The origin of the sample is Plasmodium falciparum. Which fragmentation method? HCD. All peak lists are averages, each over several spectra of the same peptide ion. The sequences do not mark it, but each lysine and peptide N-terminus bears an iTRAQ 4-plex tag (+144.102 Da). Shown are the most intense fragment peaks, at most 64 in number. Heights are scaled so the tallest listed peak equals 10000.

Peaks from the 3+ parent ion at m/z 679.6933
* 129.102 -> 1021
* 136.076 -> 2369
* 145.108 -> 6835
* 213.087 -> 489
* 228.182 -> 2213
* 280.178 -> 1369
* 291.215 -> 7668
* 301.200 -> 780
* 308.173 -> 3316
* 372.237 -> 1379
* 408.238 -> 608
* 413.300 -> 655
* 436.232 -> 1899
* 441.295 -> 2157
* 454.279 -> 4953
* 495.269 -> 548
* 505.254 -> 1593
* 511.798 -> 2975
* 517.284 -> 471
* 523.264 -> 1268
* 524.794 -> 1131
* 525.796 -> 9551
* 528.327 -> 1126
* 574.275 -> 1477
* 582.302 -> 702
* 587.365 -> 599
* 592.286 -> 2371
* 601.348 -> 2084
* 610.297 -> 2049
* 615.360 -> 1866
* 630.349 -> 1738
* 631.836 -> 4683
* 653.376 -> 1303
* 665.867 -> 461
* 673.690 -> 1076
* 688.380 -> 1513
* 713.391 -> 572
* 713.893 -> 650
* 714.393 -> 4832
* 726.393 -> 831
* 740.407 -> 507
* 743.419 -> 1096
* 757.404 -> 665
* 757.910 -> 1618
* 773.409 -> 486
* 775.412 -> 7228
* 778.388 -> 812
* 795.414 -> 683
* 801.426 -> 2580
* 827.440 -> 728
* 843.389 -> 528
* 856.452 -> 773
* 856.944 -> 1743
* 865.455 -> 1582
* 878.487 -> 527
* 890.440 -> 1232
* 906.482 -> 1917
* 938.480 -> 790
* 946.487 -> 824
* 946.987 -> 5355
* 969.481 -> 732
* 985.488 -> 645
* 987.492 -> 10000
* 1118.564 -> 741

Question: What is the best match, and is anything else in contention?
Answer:
#1 YQSSPAKPDSSFYK: 0.99

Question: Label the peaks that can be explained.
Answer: imm(Y) 136.076, whole tag 145.108, internal PD 213.087, a1 280.178, y1 291.215, b1 308.173, a2 408.238, b2 436.232, internal PAK 441.295, y2 454.279, a3 495.269, b3-H2O 505.254, b7-NH3++ 517.284, b3 523.264, b7++ 525.796, internal SPAK 528.327, a4 582.302, b4-H2O 592.286, y3 601.348, b4 610.297, y8++ 630.349, b9++ 631.836, internal PAKPD 653.376, y9++ 665.867, p-H2O+++ 673.690, y4 688.380, y10++ 714.393, internal PAKPDS 740.407, y5-H2O 757.404, y11++ 757.910, y5 775.412, b6 778.388, y12++ 801.426, y13-H2O++ 856.452, y13-NH3++ 856.944, y13++ 865.455, y6 890.440, y7-H2O 969.481, y7 987.492

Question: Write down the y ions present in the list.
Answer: y1, y2, y3, y4, y5, y6, y7, y8, y9, y10, y11, y12 and y13.

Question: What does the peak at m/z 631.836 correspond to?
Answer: Ion b9++ is the peak at m/z 631.836: the first 9 residues (YQSSPAKPD), charge 2+.

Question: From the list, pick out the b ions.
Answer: b1, b2, b3, b4, b6, b7 and b9.